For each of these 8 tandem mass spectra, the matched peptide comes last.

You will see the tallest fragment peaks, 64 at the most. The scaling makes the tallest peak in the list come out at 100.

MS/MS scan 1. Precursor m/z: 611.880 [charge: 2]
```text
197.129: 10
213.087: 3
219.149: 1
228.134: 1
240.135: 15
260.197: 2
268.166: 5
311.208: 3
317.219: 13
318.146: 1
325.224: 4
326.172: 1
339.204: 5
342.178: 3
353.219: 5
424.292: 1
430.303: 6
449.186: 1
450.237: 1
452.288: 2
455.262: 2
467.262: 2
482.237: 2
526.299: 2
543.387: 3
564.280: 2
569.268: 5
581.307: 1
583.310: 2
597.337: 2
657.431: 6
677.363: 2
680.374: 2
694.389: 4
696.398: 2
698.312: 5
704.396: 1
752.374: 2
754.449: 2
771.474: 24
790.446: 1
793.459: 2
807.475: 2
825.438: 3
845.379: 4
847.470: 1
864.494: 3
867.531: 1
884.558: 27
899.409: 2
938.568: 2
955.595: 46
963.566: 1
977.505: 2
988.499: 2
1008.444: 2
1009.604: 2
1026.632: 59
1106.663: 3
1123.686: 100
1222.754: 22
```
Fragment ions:
260.197 y2
317.219 y3
430.303 y4
543.387 y5
657.431 y6
771.474 y7
884.558 y8
955.595 y9
1026.632 y10
1123.686 y11
197.129 b2
268.166 b3
339.204 b4
452.288 b5
680.374 b7
793.459 b8
963.566 b10
754.449 y7-NH3
867.531 y8-NH3
938.568 y9-NH3
1009.604 y10-NH3
1106.663 y11-NH3
311.208 a4
424.292 a5
1222.754 parent
228.134 int. LN
240.135 int. PAA
342.178 int. LNN
353.219 int. PAAL
455.262 int. LNNL
467.262 int. PAALN
581.307 int. PAALNN
Peptide: VPAALNNLIGLK (very high, 99%)

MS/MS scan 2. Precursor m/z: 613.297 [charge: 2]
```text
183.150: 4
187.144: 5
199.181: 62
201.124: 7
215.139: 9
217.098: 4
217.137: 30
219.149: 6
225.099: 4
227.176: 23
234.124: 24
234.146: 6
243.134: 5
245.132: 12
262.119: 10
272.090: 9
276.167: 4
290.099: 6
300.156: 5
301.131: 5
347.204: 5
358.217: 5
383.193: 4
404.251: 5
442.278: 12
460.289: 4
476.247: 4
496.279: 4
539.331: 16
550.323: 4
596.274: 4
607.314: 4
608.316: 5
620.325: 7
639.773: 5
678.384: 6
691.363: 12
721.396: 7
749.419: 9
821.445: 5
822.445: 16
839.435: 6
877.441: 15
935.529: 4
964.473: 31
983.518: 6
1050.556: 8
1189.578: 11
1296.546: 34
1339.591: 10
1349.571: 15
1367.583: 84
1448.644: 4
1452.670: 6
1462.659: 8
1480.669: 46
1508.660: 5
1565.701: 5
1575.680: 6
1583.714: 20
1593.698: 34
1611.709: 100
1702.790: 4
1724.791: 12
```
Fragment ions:
234.146 y2
404.251 y4
620.325 y6
691.363 y7
877.441 y8
964.473 y9
262.119 b2
234.124 a2
Peptide: NFSWASEGISK (high, 90%)

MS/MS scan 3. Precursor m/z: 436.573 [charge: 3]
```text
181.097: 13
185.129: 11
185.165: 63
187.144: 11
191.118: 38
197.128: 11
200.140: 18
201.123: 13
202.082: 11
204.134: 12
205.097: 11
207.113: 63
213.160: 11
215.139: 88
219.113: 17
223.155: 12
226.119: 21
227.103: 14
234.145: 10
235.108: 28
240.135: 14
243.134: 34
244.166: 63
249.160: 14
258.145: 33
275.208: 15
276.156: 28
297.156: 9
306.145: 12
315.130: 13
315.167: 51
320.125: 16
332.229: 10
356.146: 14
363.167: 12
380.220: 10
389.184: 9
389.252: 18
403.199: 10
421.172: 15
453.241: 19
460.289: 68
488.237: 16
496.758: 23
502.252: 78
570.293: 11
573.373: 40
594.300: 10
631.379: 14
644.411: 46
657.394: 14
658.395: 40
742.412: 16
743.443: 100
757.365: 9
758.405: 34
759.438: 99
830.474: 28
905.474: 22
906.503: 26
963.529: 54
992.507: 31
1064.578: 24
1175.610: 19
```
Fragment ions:
275.208 y2
389.252 y3
460.289 y4
573.373 y5
644.411 y6
759.438 y7
380.220 y7^2
906.503 y8
963.529 y9
1064.578 y10
243.134 b2
742.412 y7-NH3
1175.610 y11-H2O
215.139 a2
306.145 int. TGF
320.125 int. GFD
421.172 int. TGFD
Peptide: LETGFDALANKK at M+1 (very high, 99%)

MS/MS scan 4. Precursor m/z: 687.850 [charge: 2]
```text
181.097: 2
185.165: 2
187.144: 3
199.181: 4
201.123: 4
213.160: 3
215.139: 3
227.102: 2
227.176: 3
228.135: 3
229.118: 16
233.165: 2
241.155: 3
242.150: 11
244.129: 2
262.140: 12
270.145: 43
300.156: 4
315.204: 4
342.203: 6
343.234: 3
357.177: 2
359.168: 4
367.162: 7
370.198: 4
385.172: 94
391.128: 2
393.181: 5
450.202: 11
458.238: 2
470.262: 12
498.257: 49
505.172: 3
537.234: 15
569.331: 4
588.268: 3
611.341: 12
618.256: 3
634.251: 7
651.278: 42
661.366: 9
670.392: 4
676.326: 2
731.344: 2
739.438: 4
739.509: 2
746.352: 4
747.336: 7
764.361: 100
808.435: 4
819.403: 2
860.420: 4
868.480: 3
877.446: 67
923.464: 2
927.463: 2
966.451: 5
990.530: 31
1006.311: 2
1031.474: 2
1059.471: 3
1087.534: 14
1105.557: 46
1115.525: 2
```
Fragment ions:
262.140 y2
393.181 y3
450.202 y4
537.234 y5
651.278 y6
764.361 y7
877.446 y8
990.530 y9
1105.557 y10
270.145 b3
385.172 b4
498.257 b5
611.341 b6
244.129 y2-H2O
634.251 y6-NH3
746.352 y7-H2O
747.336 y7-NH3
860.420 y8-NH3
367.162 b4-H2O
242.150 a3
357.177 a4
470.262 a5
199.181 int. LI-CO
201.123 int. LD-CO
227.176 int. LI
228.135 int. LN
229.118 int. LD
300.156 int. ALD
342.203 int. LDL
391.128 int. SGMD
Peptide: (+27.99)-GALDLILNSGMDK (high, 90%)

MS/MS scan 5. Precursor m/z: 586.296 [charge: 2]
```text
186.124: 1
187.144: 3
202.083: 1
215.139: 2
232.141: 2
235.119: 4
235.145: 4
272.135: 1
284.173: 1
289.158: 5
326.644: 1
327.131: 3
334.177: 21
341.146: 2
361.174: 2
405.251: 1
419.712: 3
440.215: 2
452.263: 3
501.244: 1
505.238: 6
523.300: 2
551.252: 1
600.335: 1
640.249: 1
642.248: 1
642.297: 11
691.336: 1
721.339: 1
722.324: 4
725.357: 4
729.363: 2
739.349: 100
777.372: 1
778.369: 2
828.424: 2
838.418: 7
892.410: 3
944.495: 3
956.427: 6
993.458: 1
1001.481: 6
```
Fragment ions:
505.238 y4
642.297 y5
739.349 y6
838.418 y7
419.712 y7^2
1001.481 y8
501.244 y8^2
334.177 b3
272.135 y2-NH3
721.339 y6-H2O
722.324 y6-NH3
361.174 y6-H2O^2
235.119 int. PH
Peptide: GLYVPHSENR (very high, 99%)

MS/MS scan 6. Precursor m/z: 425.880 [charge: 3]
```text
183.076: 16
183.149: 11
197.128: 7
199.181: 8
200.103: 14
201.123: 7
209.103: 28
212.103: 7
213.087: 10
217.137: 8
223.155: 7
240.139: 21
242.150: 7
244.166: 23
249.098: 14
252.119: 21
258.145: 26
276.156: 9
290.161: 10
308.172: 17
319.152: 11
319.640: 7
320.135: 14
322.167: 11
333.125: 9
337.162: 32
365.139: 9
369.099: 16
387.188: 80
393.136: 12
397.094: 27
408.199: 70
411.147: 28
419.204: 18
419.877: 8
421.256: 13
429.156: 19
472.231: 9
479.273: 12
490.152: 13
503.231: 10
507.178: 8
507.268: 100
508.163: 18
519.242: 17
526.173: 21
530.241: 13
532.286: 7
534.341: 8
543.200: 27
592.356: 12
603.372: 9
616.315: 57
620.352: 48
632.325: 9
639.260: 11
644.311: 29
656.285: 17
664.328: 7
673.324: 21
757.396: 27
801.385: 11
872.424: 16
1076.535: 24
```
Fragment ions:
276.156 y2
543.200 y4
656.285 y5
1076.535 y9
200.103 b2
337.162 b3
408.199 b4
507.268 b5
620.352 b6
872.424 b8
258.145 y2-H2O
387.188 y3-NH3
526.173 y4-NH3
639.260 y5-NH3
319.640 y5-H2O^2
183.076 b2-NH3
319.152 b3-H2O
320.135 b3-NH3
479.273 a5
592.356 a6
419.877 parent-H2O^3
209.103 int. HA
308.172 int. HAV
397.094 int. D(+23.96)QE
421.256 int. HAVI
Peptide: AQHAVILDQEK with an aluminium ion in place of three protons (+23.958 Da); the site is not settled (high, 90%)

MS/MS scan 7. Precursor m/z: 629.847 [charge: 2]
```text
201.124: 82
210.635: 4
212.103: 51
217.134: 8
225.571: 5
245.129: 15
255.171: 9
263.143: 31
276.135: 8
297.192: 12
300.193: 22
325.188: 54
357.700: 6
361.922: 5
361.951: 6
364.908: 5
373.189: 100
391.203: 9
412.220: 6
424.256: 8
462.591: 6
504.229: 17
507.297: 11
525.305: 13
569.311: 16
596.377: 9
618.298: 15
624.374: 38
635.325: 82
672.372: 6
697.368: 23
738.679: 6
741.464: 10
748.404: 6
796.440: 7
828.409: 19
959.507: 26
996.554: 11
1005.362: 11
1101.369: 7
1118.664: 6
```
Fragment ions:
263.143 y2
391.203 y3
635.325 y5
748.404 y6
959.507 y8
201.124 b2
300.193 b3
624.374 b6
996.554 b9
373.189 y3-H2O
618.298 y5-NH3
596.377 a6
212.103 int. PN
217.134 int. PF-CO
245.129 int. PF
276.135 int. FQ
325.188 int. PNI
424.256 int. LVPN
504.229 int. PFQM
569.311 int. PNIPF
697.368 int. PNIPFQ
Peptide: SLVPNIPFQML (very high, 99%)

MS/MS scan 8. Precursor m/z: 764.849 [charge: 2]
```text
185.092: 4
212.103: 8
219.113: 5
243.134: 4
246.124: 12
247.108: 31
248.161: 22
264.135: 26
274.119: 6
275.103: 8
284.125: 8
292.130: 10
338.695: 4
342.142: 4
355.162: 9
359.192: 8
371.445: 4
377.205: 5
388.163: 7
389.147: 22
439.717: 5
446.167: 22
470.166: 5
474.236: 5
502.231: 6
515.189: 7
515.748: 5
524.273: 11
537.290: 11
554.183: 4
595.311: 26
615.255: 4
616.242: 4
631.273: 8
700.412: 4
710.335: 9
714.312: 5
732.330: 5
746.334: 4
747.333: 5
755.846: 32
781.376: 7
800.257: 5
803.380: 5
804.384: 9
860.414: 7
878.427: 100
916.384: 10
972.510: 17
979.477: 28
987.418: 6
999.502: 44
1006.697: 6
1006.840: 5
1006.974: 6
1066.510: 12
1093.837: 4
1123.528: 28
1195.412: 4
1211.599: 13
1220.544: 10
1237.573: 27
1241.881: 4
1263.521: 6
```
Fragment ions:
248.161 y2
377.205 y3
524.273 y4
595.311 y5
710.335 y6
781.376 y7
878.427 y8
439.717 y8^2
979.477 y9
1066.510 y10
1123.528 y11
1237.573 y12
292.130 b2
359.192 y3-H2O
860.414 y8-H2O
1220.544 y12-NH3
274.119 b2-H2O
275.103 b2-NH3
388.163 b3-H2O
389.147 b3-NH3
446.167 b4-NH3
916.384 b9-H2O
987.418 b10-H2O
1263.521 b12-H2O
264.135 a2
755.846 parent-H2O^2
219.113 int. AF
284.125 int. PAD
355.162 int. PADA
502.231 int. PADAF
631.273 int. PADAFE
Peptide: QYNGSTPADAFETK (very high, 99%)

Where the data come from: Species of origin: Saccharomyces cerevisiae. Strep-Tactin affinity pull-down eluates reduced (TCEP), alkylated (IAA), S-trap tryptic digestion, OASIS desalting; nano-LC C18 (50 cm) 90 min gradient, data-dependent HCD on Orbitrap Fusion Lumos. Digestion: trypsin. Mass spectrometer: Orbitrap Fusion Lumos. Fragments with a clear isotope pattern were recalculated as singly charged ions.